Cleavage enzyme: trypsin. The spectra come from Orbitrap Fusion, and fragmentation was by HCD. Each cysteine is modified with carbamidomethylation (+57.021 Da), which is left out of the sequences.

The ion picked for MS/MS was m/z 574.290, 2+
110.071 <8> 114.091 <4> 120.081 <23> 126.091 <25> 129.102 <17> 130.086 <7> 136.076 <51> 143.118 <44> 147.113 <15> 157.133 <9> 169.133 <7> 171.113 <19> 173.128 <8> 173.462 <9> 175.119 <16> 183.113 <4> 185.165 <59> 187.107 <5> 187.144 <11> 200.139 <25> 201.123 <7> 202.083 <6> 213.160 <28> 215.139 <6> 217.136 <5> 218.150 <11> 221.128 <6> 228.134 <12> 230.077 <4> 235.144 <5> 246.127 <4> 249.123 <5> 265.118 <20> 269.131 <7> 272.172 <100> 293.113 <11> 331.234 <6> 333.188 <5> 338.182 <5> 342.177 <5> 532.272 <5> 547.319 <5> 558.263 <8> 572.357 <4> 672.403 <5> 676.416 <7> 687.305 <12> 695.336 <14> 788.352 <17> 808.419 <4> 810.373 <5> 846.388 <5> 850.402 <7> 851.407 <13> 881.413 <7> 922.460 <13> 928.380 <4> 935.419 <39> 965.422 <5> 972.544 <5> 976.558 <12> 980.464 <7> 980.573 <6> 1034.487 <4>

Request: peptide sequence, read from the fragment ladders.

Since the precursor at m/z 574.290 has charge 2+, its neutral mass is 1146.565 Da.

From a start of water plus a proton (19.018), the y ions read from the C-terminal end:
y1 175.119: +156.101 = R
y2 272.172: +97.053 = P
y(n) 558.263: +286.091 = an unassigned stretch
y(n) 687.305: +129.042 = E
y(n) 788.352: +101.047 = T
y(n) 935.419: +147.067 = F
y(n) 1034.487: +99.068 = V
Final y -> MH+: 113.09 = L/I

The steps fix LVFTE[286.091 Da]PR, where a mass stands for residues that they leave open. Leu and Ile weigh the same, so both are written L.

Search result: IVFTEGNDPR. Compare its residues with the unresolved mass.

The gap of 286.091 is GND, calculated 286.091.
Whole peptide: calculated 1146.567 Da, measured 1146.565.

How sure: almost certain, 99%
Assigned peaks: {"175.119": "y(1)", "272.172": "y(2)", "558.263": "y(5)", "687.305": "y(6)", "788.352": "y(7)", "935.419": "y(8)", "1034.487": "y(9)", "213.160": "b(2)", "185.165": "a(2)", "120.081": "immonium F"}